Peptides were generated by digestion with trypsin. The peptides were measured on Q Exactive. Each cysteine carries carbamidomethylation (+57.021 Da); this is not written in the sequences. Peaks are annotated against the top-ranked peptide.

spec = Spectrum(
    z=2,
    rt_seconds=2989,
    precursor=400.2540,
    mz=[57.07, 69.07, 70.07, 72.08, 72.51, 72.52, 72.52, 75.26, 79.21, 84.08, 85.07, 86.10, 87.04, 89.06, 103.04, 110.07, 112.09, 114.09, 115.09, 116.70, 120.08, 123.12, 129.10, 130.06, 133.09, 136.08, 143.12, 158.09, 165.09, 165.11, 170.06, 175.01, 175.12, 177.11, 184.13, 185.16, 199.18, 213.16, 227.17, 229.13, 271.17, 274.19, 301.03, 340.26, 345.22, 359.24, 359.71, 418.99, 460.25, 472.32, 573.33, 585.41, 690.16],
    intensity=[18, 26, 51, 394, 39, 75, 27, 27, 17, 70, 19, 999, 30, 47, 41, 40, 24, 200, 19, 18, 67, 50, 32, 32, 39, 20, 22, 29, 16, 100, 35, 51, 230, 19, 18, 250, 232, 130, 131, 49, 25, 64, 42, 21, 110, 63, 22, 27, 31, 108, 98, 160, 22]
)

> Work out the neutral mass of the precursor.
Using (m/z − 1.00728) × 2, the mass is 798.493 Da.

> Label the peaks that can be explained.
175.12 (y1), 345.22 (y3), 460.25 (y4), 573.33 (y5), 227.17 (b2), 340.26 (b3), 158.09 (y1-NH3), 271.17 (y2-NH3), 199.18 (a2), 86.10 (L/I immonium), 112.09 (R-NH3 immonium)

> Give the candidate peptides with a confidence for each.
* LLLDGIR	very strong, 98%

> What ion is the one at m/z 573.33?
m/z 573.33 is due to y5, that is, the last 5 residues (LDGIR), charge 1+.

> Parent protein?
PD-(D/E)XK endonuclease-like domain-containing protein (NITMOv2_2265, A0A0K2GCJ3), residues 1001 to 1007.